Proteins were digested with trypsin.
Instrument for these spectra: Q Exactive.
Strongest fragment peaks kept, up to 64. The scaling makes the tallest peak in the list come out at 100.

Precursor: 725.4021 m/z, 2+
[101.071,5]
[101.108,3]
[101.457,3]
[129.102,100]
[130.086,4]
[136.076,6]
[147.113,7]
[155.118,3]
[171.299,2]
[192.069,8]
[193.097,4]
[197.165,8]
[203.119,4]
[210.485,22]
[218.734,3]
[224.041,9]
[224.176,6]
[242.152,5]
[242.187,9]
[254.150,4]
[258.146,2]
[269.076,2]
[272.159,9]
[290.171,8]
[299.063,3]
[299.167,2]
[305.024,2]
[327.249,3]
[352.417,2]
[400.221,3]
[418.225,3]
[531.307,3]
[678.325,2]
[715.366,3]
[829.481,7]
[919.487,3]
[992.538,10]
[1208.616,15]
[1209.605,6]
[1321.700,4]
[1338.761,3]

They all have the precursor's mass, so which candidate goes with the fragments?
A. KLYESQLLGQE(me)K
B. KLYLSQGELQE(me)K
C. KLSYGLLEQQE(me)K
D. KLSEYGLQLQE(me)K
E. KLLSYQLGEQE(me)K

Best fit: D
Match counts for b and y ions: 7 for A, 8 for B, 6 for C, 10 for D and 6 for E.

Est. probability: 0.90
Ions assigned:
| m/z | ion |
|---|---|
| 101.071 | Imm-Q |
| 101.108 | a1 |
| 129.102 | y1-H2O |
| 130.086 | y1-NH3 |
| 136.076 | Imm-Y |
| 147.113 | y1 |
| 224.176 | b2-H2O |
| 242.187 | b2 |
| 272.159 | y2-H2O |
| 290.171 | y2 |
| 400.221 | y3-H2O |
| 418.225 | y3 |
| 531.307 | y4 |
| 829.481 | y7 |
| 919.487 | b8 |
| 992.538 | y8 |
| 1208.616 | y10 |
| 1321.700 | y11 |